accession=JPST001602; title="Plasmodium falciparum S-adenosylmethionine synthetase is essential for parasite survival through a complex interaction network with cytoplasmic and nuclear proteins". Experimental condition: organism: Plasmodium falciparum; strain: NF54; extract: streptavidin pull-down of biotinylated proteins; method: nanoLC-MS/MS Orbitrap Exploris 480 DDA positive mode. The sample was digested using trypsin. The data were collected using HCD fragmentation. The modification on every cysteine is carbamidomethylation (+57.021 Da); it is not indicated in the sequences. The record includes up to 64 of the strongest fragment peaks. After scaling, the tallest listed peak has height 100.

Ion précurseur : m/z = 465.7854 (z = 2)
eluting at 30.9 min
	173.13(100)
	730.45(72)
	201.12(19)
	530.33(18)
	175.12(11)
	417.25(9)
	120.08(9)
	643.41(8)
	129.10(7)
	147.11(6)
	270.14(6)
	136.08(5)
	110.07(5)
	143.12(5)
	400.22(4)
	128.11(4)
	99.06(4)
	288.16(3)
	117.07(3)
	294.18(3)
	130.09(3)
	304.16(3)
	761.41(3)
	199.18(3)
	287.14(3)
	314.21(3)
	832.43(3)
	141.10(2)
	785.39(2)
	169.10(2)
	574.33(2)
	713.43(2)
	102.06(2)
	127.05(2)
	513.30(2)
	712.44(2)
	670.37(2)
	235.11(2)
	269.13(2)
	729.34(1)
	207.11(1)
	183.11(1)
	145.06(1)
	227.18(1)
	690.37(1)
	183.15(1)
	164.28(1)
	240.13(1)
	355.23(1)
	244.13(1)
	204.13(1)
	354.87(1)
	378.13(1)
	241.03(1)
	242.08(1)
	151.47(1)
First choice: SISLILER (99%)
PTMs: none | Elemental formula: C41H75N11O13 | Calculated mass: 929.5546 Da | Precursor error: +1.8 ppm | Share of listed intensity explained: 74% | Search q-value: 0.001 | Precursor neutral mass: 929.556 Da
Peak annotations: 102.06 immonium E, 173.13 a2, 175.12 y1, 183.11 b2-H2O, 199.18 int(LI-CO), 201.12 b2, 227.18 int(LI), 270.14 b3-H2O, 287.14 y2-NH3, 288.16 b3, 304.16 y2, 314.21 int(ISL), 400.22 y3-NH3, 417.25 y3, 530.33 y4, 643.41 y5, 712.44 y6-H2O, 730.45 y6